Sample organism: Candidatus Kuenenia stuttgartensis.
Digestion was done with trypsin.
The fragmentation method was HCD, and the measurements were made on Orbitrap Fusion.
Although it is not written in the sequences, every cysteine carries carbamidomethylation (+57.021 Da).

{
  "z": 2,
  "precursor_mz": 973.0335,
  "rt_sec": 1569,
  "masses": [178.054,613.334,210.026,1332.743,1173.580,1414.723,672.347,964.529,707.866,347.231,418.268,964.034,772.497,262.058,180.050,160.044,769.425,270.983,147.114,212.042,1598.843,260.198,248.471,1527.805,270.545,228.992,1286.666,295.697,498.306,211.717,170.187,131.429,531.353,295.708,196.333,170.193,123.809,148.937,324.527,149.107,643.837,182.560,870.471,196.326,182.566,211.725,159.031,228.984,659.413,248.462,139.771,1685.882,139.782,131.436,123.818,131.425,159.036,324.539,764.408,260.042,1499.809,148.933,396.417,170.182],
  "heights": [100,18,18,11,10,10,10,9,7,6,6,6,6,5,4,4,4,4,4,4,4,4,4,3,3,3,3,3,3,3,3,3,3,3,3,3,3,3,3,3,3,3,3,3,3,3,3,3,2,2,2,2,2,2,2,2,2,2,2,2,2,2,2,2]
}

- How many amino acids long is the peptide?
  Residue count: 19.

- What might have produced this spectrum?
  RIVEN(deam)GVTTSDLGAIASLK
Reliability: secure, 99%

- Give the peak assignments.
  b5 at 613.334 | y14 at 1332.743 | b11 at 1173.580 | b14 at 1414.723 | b13²⁺ at 672.347 | p-NH3²⁺ at 964.529 | b14²⁺ at 707.866 | y3 at 347.231 | y4 at 418.268 | p-H2O²⁺ at 964.034 | y8 at 772.497 | b7 at 769.425 | y1 at 147.114 | b16 at 1598.843 | y2 at 260.198 | b15 at 1527.805 | b12 at 1286.666 | b4 at 498.306 | y5 at 531.353 | b12²⁺ at 643.837 | b8 at 870.471 | y7 at 659.413 | b17 at 1685.882 | b15²⁺ at 764.408 | a15 at 1499.809

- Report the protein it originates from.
  Beta-ketoacyl-[acyl-carrier-protein] synthase III (fabH, Q1PYH3, Kuenenia stuttgartiensis), residues 54 to 72.

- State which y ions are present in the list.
  y1, y2, y3, y4, y5, y7, y8 and y14.

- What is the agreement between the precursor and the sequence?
  Calculated m/z: 973.0337; error: -0.2 ppm.